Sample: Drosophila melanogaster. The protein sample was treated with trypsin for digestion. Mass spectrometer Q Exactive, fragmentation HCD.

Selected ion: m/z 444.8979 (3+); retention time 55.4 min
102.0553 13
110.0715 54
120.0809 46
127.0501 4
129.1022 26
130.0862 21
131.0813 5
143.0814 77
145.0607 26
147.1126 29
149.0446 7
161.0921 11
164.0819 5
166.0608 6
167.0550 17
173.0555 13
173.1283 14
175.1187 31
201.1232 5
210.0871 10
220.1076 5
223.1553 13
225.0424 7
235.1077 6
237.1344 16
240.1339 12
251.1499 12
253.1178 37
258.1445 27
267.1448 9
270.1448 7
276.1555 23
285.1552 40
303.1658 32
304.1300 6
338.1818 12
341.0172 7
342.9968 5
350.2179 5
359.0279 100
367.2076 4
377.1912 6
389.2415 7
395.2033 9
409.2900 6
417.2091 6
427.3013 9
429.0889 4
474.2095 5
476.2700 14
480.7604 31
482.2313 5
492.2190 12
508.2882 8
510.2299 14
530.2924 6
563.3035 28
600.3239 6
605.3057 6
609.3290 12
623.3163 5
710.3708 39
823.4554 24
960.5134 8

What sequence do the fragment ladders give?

At charge 3+, a precursor m/z of 444.8979 gives a neutral mass of 1331.672 Da.

Reading from the C-terminal end, the y series starts at water plus a proton (19.018):
y1 147.1126: +128.0948 = K
y2 276.1555: +129.0429 = E
y3 389.2415: +113.0860 = L/I
y4 476.2700: +87.0285 = S
y5 563.3035: +87.0335 = S
y6 710.3708: +147.0673 = F
y7 823.4554: +113.0846 = L/I
y8 960.5134: +137.0580 = H
From the last y ion up to MH+: 372.17 = a mass that would fit W + W

Starting from a proton (1.007), the b series reads from the N-terminus:
b2 173.0555: +172.0482 = a gap (could be D + G, in either order)
b(n) 510.2299: +337.1744 = a gap of unknown composition
b(n) 623.3163: +113.0864 = L/I

Given the precursor mass, the b ion at 173.0555 and the y ion at 960.5134 break bonds that are 200.12 apart: a gap (could be L/I + S, or T + V, in either order)

These singly charged ions give only part of the sequence: [gap 172.0482][gap 200.12]HLFSSLEK. L is written for L/I.

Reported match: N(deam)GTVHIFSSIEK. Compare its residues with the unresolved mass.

172.0482 Da is N(deam)G, whose residues add up to 172.048.
200.12 Da is TV, whose residues add up to 200.116.
Total: 1331.672 Da calculated, 1331.672 Da from the precursor.

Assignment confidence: secure
Fragment matches: Imm-H (110.0715), Imm-F (120.0809), y6 (710.3708), y8^2+ (480.7604), y1 (147.1126), y5 (563.3035), y2-H2O (258.1445), a2 (145.0607), y1-H2O (129.1022), y7 (823.4554), y2 (276.1555), y1-NH3 (130.0862), VH internal (237.1344), TV-CO internal (173.1283), b5 (510.2299), y4 (476.2700), HI-CO internal (223.1553), b2 (173.0555), Imm-E (102.0553), b5-H2O (492.2190), HI internal (251.1499), y11^2+ (609.3290), TVH internal (338.1818), GTVH internal (395.2033), y8 (960.5134), y3 (389.2415), y9^2+ (530.2924), y11-H2O^2+ (600.3239), b6-H2O (605.3057), FS internal (235.1077), TV internal (201.1232), b6 (623.3163), VHI internal (350.2179), a5 (482.2313)